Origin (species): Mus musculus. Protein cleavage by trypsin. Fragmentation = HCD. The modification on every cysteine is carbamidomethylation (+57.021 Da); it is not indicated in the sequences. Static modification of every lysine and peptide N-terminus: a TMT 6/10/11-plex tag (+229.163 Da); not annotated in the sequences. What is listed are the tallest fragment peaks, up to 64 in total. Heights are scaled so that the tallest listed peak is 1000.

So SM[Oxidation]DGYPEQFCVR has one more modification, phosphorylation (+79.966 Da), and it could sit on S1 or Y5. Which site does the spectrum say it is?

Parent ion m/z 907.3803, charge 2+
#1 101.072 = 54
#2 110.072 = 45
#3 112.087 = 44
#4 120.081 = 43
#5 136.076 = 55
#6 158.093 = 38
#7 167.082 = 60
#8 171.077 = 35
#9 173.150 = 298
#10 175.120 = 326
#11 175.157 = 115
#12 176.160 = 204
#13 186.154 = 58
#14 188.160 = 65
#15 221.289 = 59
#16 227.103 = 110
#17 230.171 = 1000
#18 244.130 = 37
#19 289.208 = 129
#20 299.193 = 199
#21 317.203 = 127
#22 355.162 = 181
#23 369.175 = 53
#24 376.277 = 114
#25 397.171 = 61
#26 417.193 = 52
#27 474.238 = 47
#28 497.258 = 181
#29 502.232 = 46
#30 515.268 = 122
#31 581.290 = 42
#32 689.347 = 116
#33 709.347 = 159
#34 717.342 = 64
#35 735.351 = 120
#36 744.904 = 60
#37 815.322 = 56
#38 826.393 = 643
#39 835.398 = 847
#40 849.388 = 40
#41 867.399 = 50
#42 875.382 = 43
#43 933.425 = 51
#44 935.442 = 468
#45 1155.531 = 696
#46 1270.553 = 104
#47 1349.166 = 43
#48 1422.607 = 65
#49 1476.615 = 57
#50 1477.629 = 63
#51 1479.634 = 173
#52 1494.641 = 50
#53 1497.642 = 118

The site of modification is S1; the peptide is S[Phospho]M[Oxidation]DGYPEQFCVR. Compatible with b1 at 397.171, y9 at 1155.531 and y10 at 1270.553: S1. Not compatible: Y5.

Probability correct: 99%
Assigned peaks:
101.072	immonium Q
112.087	immonium R-NH3
120.081	immonium F
136.076	immonium Y
158.093	y1-NH3
175.120	y1
230.171	tag ion
355.162	internal PEQ
369.175	a1
397.171	b1
417.193	y3-NH3
502.232	internal PEQF
581.290	y4
709.347	y5
815.322	b5-CH4SO
875.382	parent-CH4SO^2
935.442	y7
1155.531	y9
1270.553	y10